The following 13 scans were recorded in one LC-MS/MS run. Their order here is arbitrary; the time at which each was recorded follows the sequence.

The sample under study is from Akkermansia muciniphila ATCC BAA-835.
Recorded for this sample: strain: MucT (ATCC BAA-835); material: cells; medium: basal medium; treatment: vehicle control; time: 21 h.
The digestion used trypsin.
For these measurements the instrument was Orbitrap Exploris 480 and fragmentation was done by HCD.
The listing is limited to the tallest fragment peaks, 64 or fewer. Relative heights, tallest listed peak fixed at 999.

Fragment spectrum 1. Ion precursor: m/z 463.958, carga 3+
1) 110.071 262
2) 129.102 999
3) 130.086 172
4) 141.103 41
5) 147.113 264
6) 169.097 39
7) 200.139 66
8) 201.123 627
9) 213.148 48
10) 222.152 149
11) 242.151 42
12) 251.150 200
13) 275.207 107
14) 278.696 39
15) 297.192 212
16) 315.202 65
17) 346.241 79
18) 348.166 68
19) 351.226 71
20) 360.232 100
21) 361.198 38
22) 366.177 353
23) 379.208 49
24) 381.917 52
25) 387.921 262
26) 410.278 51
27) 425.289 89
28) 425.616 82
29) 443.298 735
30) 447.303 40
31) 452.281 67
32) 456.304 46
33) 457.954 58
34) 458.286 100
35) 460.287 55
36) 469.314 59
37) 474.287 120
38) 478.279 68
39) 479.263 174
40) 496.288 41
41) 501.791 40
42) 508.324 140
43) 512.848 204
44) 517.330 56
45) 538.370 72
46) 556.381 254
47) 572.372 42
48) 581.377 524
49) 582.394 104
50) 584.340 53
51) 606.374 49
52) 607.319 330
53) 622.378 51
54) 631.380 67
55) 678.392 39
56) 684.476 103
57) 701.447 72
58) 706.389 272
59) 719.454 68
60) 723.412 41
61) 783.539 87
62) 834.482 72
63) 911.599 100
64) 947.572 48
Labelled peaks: 110.071 imm H, 129.102 y1-H2O, 130.086 y1-NH3, 141.103 int. PA-CO, 147.113 y1, 169.097 int. PA, 200.139 int. AK, 201.123 a2, 222.152 y4(2+), 242.151 int. IQ, 251.150 int. IH, 275.207 y2, 278.696 y5(2+), 297.192 int. PAK, 346.241 y3, 348.166 b3-H2O, 366.177 b3, 379.208 int. HIQ, 387.921 y10(3+), 410.278 int. KLPA, 425.289 y4-H2O, 425.616 y11(3+), 443.298 y4, 456.304 y8(2+), 457.954 precursor-H2O(3+), 458.286 precursor-NH3(3+), 469.314 int. IQVK, 474.287 b8(2+), 478.279 int. HIQV, 479.263 b4, 512.848 y9(2+), 556.381 y5, 581.377 y10(2+), 607.319 b5, 622.378 b11(2+), 678.392 a6, 684.476 y6, 706.389 b6, 783.539 y7, 834.482 b7, 911.599 y8, 947.572 b8
Rank 1: DIHIQVKLPAKK, probability 0.99
RT (min): 18.7

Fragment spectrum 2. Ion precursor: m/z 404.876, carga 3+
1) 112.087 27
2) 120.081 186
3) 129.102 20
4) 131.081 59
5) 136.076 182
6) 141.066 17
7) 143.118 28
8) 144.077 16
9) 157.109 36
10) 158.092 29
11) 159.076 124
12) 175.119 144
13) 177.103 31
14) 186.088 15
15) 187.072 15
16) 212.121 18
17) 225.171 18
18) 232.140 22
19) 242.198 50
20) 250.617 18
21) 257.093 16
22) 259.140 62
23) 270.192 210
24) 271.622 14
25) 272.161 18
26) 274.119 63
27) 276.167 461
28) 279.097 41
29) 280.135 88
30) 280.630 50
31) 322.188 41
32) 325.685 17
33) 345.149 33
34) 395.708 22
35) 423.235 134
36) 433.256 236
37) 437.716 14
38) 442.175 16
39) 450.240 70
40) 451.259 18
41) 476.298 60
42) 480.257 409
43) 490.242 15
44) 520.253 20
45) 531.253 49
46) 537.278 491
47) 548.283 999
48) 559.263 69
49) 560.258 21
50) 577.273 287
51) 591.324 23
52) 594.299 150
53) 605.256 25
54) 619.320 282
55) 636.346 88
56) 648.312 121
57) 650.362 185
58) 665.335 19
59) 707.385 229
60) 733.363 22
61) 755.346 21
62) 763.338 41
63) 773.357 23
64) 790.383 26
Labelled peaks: 112.087 imm R-NH3, 120.081 imm F, 136.076 imm Y, 157.109 y1-H2O, 158.092 y1-NH3, 175.119 y1, 186.088 int. AN, 187.072 int. DA, 212.121 y3(2+), 242.198 a2, 259.140 y2-NH3, 270.192 b2, 276.167 y2, 279.097 int. YD, 423.235 y3, 433.256 b3, 480.257 y4, 531.253 b4-NH3, 548.283 b4, 577.273 y5-NH3, 591.324 a5, 594.299 y5, 619.320 b5, 648.312 y6-NH3, 665.335 y6, 733.363 b6, 763.338 y7-NH3, 773.357 b7-NH3, 790.383 b7
Rank 1: RLYDANGFTR, probability 0.99
Apparently also in the isolation window: TGLSQFR (2+), giving 159.076 b2, 272.161 b3, 322.188 y2, 537.278 y4, 650.362 y5, 707.385 y6
RT (min): 17.8

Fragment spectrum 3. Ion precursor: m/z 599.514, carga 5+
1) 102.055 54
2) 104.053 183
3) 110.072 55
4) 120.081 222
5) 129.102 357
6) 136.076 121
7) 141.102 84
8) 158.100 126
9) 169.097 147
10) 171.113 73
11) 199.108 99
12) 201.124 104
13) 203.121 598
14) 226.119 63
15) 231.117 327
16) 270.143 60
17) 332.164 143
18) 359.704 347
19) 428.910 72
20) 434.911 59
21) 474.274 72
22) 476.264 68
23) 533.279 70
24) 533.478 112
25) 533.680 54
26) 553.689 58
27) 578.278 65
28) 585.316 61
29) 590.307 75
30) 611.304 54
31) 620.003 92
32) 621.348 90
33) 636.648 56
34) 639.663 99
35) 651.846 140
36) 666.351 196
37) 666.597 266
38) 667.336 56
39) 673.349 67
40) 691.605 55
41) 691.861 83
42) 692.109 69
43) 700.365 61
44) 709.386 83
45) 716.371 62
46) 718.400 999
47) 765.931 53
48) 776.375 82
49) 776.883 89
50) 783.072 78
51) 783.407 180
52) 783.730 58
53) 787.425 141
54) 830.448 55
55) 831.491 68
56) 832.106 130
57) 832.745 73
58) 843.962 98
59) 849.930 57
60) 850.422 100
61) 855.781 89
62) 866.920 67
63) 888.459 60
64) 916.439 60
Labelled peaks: 102.055 imm E, 104.053 imm M, 120.081 imm F, 129.102 y1-H2O, 141.102 int. PA-CO, 169.097 int. PA, 171.113 int. LG, 199.108 int. TP, 201.124 int. VT, 203.121 a2, 231.117 b2, 270.143 int. TPA, 332.164 b3, 359.704 y6(2+), 434.911 y11(3+), 474.274 y4, 533.279 y24(5+), 533.478 y24(5+)+i, 533.680 y24(5+)+2i, 621.348 y5, 700.365 y12-H2O(2+), 709.386 y12(2+), 718.400 y6, 783.072 y21(3+), 783.407 y21(3+)+i, 787.425 y14(2+), 831.491 y7, 832.106 y22(3+), 843.962 y15(2+), 855.781 y23(3+)
Rank 1: MVTPAFSDCINKLGVDEKDVIPFGRNK, probability 0.99
RT (min): 36.8

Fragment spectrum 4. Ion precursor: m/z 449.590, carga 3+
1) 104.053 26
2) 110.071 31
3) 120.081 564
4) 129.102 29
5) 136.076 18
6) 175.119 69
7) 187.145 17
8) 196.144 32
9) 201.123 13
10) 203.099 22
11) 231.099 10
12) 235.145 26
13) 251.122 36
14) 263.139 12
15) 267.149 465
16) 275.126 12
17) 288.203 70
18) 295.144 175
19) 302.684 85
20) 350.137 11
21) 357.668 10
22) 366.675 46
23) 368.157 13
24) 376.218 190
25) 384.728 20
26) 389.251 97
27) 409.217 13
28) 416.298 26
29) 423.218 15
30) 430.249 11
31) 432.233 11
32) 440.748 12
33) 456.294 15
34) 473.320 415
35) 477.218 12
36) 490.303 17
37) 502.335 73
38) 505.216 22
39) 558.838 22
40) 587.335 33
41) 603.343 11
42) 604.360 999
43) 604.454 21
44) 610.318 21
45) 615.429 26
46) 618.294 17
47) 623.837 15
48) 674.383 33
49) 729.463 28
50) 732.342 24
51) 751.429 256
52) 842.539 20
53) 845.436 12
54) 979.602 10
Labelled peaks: 110.071 imm H, 175.119 y1, 231.099 b2, 288.203 y2, 357.668 b6-H2O(2+), 366.675 b6(2+), 368.157 b3, 389.251 y3, 423.218 b7(2+), 477.218 a4, 490.303 y8(2+), 502.335 y4, 505.216 b4, 558.838 y9(2+), 618.294 b5, 729.463 y6, 732.342 b6, 842.539 y7, 845.436 b7, 979.602 y8
Rank 1: TEHHLNLLTIR, probability 0.99
Apparently also in the isolation window: FFMGKLR (2+), giving 295.144 b2, 416.298 y3, 473.320 y4, 604.360 y5, 751.429 y6
RT (min): 23.1

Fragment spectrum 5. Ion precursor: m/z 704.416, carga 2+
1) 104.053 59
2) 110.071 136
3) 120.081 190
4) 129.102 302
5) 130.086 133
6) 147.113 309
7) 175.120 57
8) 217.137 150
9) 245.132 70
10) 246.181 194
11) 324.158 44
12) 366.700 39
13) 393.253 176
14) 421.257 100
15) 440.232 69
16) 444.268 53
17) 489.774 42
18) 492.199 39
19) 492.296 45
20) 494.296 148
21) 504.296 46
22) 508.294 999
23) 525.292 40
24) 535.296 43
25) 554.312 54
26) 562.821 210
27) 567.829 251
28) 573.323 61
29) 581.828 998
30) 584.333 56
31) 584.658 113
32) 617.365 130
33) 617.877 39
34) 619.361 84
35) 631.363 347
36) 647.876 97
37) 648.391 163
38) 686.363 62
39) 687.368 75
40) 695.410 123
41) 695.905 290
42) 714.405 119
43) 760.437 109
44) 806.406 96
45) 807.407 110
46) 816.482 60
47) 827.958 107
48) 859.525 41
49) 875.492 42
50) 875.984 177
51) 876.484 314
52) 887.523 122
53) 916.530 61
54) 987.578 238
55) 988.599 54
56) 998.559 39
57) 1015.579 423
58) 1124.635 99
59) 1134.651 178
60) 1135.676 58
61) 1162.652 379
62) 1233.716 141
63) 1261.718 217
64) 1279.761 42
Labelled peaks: 110.071 imm H, 120.081 imm F, 129.102 y1-H2O, 130.086 y1-NH3, 147.113 y1, 246.181 y2, 393.253 y3, 421.257 b4, 444.268 b9(2+), 492.296 b5, 494.296 y9(2+), 508.294 b10(2+), 554.312 y10-NH3(2+), 562.821 y10(2+), 573.323 b11-NH3(2+), 581.828 b11(2+), 619.361 y11(2+), 631.363 b12(2+), 647.876 y12(2+), 648.391 b6, 695.410 precursor-H2O(2+), 695.905 precursor-NH3(2+), 760.437 y7, 816.482 b8, 859.525 a9, 887.523 b9, 916.530 y8, 987.578 y9, 998.559 b10-NH3, 1015.579 b10, 1124.635 y10, 1134.651 a11, 1162.652 b11, 1233.716 a12, 1261.718 b12
Rank 1: LGIHARPAAQFVK, probability 0.99
RT (min): 16.7

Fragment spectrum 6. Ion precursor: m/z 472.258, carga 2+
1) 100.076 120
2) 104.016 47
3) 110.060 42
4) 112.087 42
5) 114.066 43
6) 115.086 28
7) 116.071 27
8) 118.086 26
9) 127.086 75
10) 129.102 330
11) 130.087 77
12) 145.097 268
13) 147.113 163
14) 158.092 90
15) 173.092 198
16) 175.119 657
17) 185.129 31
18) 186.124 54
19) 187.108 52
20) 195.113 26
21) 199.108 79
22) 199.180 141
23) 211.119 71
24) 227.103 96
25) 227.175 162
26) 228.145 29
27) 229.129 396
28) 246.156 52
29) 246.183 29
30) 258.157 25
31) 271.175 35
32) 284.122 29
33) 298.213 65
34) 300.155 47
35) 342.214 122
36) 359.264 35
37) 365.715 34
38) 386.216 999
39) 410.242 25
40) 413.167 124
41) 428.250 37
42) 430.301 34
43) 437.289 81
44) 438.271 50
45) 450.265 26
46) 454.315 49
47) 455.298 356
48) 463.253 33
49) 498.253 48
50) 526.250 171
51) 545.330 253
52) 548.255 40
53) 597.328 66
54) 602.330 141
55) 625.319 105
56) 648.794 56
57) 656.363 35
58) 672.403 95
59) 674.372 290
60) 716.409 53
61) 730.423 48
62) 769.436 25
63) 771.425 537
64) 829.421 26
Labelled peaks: 129.102 y1-H2O, 130.087 y1-NH3, 145.097 a2, 147.113 y1, 173.092 b2, 246.183 y2, 284.122 int. PEG, 300.155 int. GEL, 359.264 y3, 386.216 y7(2+), 413.167 int. PEGE, 463.253 precursor-H2O(2+), 526.250 int. PEGEL, 545.330 y5, 625.319 int. PEGELV, 656.363 y6-H2O, 674.372 y6, 771.425 y7
Rank 1: ATPEGELVK, probability 0.99
RT (min): 14.2

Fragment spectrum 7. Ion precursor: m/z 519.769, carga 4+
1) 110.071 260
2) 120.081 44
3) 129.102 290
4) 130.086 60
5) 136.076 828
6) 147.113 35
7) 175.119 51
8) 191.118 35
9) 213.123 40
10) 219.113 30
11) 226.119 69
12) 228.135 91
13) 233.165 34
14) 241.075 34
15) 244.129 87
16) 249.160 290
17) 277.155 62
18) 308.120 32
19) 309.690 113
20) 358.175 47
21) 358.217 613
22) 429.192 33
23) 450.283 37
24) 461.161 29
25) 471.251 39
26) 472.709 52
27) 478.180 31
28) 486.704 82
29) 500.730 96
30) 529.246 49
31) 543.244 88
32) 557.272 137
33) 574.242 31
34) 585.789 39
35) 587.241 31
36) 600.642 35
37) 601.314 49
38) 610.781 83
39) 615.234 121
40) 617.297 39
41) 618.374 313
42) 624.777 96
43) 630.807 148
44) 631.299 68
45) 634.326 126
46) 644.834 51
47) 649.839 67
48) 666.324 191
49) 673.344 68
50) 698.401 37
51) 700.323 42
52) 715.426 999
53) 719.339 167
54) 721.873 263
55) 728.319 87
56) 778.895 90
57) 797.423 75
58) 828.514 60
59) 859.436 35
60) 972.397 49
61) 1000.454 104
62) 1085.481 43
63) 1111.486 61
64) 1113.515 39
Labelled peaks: 110.071 imm H, 120.081 imm F, 136.076 imm Y, 175.119 y1, 241.075 int. CH, 244.129 int. DK, 249.160 a2, 277.155 b2, 309.690 y5(2+), 358.175 int. DKN, 358.217 y6(2+), 450.283 y3, 461.161 int. GYCH, 478.180 int. PGGYC, 600.642 y16(3+), 615.234 int. PGGYCH, 617.297 b5-NH3, 618.374 y5, 624.777 b11(2+), 634.326 b5, 644.834 y11(2+), 673.344 y12(2+), 698.401 y6-NH3, 715.426 y6, 721.873 y13(2+), 778.895 y14(2+), 828.514 y7, 1111.486 b10
Rank 1: YLDKNPGGYCHIPPAKFR, probability 0.99
RT (min): 21.7

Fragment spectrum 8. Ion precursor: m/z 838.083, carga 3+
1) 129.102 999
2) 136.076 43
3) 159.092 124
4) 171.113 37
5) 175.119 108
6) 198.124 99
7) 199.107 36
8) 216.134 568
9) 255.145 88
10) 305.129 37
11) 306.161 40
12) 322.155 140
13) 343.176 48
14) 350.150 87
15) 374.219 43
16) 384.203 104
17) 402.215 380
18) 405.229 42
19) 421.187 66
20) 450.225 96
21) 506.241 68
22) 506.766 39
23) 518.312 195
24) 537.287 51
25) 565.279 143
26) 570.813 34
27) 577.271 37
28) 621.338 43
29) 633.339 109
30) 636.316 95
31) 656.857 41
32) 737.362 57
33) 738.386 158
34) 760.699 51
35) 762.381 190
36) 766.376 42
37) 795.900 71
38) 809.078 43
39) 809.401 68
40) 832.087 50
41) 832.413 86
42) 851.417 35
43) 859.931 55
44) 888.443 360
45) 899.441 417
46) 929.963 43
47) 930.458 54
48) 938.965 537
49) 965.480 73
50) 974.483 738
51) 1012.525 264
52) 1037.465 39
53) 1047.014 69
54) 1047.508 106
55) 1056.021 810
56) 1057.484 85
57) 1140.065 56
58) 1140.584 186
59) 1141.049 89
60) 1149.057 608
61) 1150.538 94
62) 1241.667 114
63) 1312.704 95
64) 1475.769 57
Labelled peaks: 136.076 imm Y, 159.092 imm W, 175.119 y1, 198.124 b2-H2O, 199.107 b2-NH3, 216.134 b2, 306.161 y2, 322.155 int. WY-CO, 350.150 int. WY, 374.219 a3, 384.203 b3-H2O, 402.215 b3, 405.229 y3, 421.187 int. WYA, 450.225 y7(2+), 506.766 y8(2+), 518.312 y4, 565.279 b4, 570.813 y9(2+), 621.338 y10(2+), 633.339 y5, 636.316 b5, 656.857 y11(2+), 737.362 b6, 738.386 y12(2+), 762.381 y6, 766.376 y19(3+), 795.900 y13(2+), 832.413 precursor-NH3(3+), 851.417 y14-NH3(2+), 859.931 y14(2+), 888.443 y15(2+), 899.441 y7, 929.963 y16-H2O(2+), 930.458 y16-NH3(2+), 938.965 y16(2+), 965.480 y17-H2O(2+), 974.483 y17(2+), 1012.525 y8, 1037.465 b9, 1047.014 y18-H2O(2+), 1047.508 y18-NH3(2+), 1056.021 y18(2+), 1149.057 y19(2+), 1241.667 y10, 1312.704 y11, 1475.769 y12
Rank 1: SKWYATGQDYATKLHEDLVMR, probability 0.99
RT (min): 30.0

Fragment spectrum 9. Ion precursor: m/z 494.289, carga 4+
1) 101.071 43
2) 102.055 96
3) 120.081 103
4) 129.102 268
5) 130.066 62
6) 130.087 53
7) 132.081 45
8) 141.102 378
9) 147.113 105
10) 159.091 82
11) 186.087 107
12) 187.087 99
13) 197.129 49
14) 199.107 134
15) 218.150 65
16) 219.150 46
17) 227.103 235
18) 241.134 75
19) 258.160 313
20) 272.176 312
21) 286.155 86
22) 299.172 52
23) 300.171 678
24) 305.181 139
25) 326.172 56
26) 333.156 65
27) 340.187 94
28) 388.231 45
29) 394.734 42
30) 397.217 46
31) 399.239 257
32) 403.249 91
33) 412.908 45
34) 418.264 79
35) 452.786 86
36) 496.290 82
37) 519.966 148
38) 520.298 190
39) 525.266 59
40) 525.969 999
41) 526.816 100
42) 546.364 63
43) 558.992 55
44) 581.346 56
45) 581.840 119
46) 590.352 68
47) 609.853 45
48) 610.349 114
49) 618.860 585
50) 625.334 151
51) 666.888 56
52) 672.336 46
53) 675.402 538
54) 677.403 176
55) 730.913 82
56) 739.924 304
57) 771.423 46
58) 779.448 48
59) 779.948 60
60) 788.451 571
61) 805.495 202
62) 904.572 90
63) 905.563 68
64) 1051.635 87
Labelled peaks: 101.071 imm Q, 102.055 imm E, 120.081 imm F, 129.102 y1-H2O, 130.087 y1-NH3, 147.113 y1, 159.091 imm W, 186.087 int. GQ, 197.129 int. VP, 199.107 int. PE-CO, 218.150 y2, 227.103 int. PE, 258.160 int. WV-CO, 272.176 a2, 286.155 int. WV, 299.172 int. LGQ, 300.171 b2, 305.181 y3, 326.172 int. VPE, 333.156 int. GQF, 340.187 int. PEL, 399.239 b3, 403.249 y7(2+), 412.908 y11(3+), 418.264 y4, 452.786 y8(2+), 496.290 b4, 525.266 int. PELGQ, 525.969 y14(3+), 546.364 y5, 558.992 y15(3+), 581.346 y10-H2O(2+), 581.840 y10-NH3(2+), 590.352 y10(2+), 609.853 y11-H2O(2+), 610.349 y11-NH3(2+), 618.860 y11(2+), 625.334 b5, 666.888 y12-NH3(2+), 672.336 int. PELGQF, 675.402 y12(2+), 677.403 y6, 730.913 y13-H2O(2+), 739.924 y13(2+), 779.448 y14-H2O(2+), 779.948 y14-H2O(2+)+i, 788.451 y14(2+), 805.495 y7, 904.572 y8, 1051.635 y9
Rank 1: IWVPELGQFVKMKISAK, probability 0.99
RT (min): 39.3

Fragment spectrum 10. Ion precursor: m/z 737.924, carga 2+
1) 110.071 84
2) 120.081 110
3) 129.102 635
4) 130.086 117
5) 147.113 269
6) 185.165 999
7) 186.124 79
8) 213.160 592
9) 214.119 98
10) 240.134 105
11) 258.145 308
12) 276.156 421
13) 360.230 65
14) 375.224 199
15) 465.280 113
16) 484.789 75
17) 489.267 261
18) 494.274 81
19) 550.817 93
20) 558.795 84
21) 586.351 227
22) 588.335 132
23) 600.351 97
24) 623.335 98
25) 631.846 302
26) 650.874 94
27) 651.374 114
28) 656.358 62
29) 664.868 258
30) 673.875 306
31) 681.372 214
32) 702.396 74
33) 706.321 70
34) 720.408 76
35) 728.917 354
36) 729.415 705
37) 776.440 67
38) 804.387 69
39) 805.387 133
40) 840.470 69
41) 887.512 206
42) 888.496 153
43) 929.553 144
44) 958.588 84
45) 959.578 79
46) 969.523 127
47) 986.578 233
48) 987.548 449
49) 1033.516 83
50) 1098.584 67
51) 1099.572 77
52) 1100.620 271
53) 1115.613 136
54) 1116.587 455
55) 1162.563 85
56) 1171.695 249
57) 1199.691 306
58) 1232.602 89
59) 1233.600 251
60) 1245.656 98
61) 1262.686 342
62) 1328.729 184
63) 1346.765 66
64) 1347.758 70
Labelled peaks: 120.081 imm F, 129.102 y1-H2O, 130.086 y1-NH3, 147.113 y1, 185.165 a2, 186.124 int. GK, 213.160 b2, 214.119 int. VN, 258.145 y2-H2O, 276.156 y2, 360.230 b3, 375.224 y3, 465.280 y8(2+), 484.789 b9-H2O(2+), 489.267 y4, 550.817 b10(2+), 588.335 y5, 600.351 b11(2+), 623.335 y11-NH3(2+), 631.846 y11(2+), 656.358 b12-NH3(2+), 664.868 b12(2+), 702.396 b6, 728.917 precursor-H2O(2+), 729.415 precursor-NH3(2+), 887.512 b8, 929.553 y8, 958.588 a9, 986.578 b9, 1098.584 y10-NH3, 1100.620 b10, 1115.613 y10, 1171.695 a11, 1199.691 b11, 1245.656 y11-NH3, 1262.686 y11, 1328.729 b12
Rank 1: IVFADRGKVNVEK, probability 0.99
RT (min): 15.2

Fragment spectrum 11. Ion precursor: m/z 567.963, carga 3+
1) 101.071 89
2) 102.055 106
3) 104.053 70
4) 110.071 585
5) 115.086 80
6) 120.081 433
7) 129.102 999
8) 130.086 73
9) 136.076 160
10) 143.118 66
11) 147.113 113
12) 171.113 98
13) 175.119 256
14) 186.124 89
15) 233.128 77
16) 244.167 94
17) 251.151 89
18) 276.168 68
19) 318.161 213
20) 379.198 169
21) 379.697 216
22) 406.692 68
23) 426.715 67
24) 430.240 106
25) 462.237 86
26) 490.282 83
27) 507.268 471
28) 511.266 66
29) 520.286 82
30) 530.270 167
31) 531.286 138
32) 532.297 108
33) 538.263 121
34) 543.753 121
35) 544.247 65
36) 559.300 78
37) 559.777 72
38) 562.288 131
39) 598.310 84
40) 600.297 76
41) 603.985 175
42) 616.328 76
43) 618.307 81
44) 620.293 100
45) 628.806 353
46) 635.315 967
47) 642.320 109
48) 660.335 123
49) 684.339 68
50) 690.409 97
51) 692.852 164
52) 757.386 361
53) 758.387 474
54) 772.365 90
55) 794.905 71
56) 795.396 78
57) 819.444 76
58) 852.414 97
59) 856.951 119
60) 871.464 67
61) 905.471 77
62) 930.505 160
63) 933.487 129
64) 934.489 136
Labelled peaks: 102.055 imm E, 110.071 imm H, 120.081 imm F, 136.076 imm Y, 143.118 a2, 171.113 b2, 175.119 y1, 186.124 int. KG, 318.161 y5(2+), 462.237 y12(3+), 530.270 y14(3+), 538.263 y4, 543.753 y9(2+), 562.288 precursor-NH3(3+), 600.297 y10(2+), 620.293 y11-NH3(2+), 628.806 y11(2+), 635.315 y5, 684.339 y12-NH3(2+), 692.852 y12(2+), 757.386 y13-H2O(2+), 794.905 y14(2+), 930.505 b9
Rank 1: LGFKGLAENHPAYER, probability 0.99
RT (min): 21.0

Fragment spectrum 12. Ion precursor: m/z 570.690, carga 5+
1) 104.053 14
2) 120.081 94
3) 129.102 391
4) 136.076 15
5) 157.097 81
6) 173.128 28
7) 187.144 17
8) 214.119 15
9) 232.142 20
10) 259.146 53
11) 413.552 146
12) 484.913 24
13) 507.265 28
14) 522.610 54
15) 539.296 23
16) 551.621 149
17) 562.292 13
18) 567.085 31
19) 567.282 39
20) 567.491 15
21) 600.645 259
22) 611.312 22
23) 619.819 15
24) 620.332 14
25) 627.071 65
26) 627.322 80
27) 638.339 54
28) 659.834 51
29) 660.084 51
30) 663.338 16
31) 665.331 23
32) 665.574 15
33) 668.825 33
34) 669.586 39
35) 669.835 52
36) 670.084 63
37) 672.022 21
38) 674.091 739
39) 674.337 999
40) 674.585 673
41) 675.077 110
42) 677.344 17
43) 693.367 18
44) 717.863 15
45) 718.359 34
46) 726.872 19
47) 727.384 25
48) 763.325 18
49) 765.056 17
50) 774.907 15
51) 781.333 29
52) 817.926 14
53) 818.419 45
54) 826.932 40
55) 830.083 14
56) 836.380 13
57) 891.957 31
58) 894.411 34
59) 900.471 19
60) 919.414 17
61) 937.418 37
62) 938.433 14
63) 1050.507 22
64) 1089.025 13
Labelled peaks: 104.053 imm M, 120.081 imm F, 129.102 a2, 136.076 imm Y, 157.097 b2, 214.119 b3, 232.142 y2, 259.146 y4(2+), 413.552 y10(3+), 484.913 y12(3+), 522.610 y13(3+), 551.621 y14(3+), 567.085 precursor-H2O(5+), 567.282 precursor-NH3(5+), 600.645 y15(3+), 611.312 y10-NH3(2+), 619.819 y10(2+), 638.339 y16(3+), 668.825 y11-NH3(2+), 672.022 y17(3+), 677.344 y11(2+), 717.863 y12-H2O(2+), 718.359 y12-NH3(2+), 726.872 y12(2+), 774.907 y13-NH3(2+), 817.926 y14-H2O(2+), 818.419 y14-NH3(2+), 826.932 y14(2+), 836.380 b8, 891.957 y15-NH3(2+), 900.471 y15(2+), 919.414 b9-H2O, 937.418 b9, 1050.507 b10
Rank 1: GVGMGRDYTIFSLVDGRVFFDREGR, probability 0.99
RT (min): 41.9

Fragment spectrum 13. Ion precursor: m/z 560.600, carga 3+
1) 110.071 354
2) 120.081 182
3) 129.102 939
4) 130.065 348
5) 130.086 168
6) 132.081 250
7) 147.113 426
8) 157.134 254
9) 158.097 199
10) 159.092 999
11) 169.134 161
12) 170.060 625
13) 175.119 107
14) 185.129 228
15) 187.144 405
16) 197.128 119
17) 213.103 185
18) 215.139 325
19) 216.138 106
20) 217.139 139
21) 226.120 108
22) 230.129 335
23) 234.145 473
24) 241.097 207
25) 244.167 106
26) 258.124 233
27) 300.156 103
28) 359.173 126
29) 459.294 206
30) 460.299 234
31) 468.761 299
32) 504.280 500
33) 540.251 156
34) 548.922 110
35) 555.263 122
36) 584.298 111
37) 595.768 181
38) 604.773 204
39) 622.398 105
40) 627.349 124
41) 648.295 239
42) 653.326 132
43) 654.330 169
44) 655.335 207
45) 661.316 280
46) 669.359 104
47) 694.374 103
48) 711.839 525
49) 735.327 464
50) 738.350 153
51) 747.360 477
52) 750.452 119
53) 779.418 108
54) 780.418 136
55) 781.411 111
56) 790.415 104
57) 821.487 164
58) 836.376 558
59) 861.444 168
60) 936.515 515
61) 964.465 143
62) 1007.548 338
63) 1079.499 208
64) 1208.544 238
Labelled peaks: 129.102 y1-H2O, 130.086 y1-NH3, 147.113 y1, 159.092 imm W, 187.144 int. TI-CO, 197.128 int. TI-H2O, 215.139 int. TI, 230.129 a2, 234.145 y2, 258.124 b2, 359.173 b3, 540.251 y10(2+), 595.768 y11-H2O(2+), 604.773 y11(2+), 648.295 y6, 661.316 y12(2+), 711.839 y13(2+), 735.327 y7, 738.350 y14-H2O(2+), 747.360 y14(2+), 836.376 y8, 964.465 y9, 1079.499 y10, 1208.544 y11
Rank 1: WATIEDKTSGQNDSK, probability 0.99
RT (min): 14.0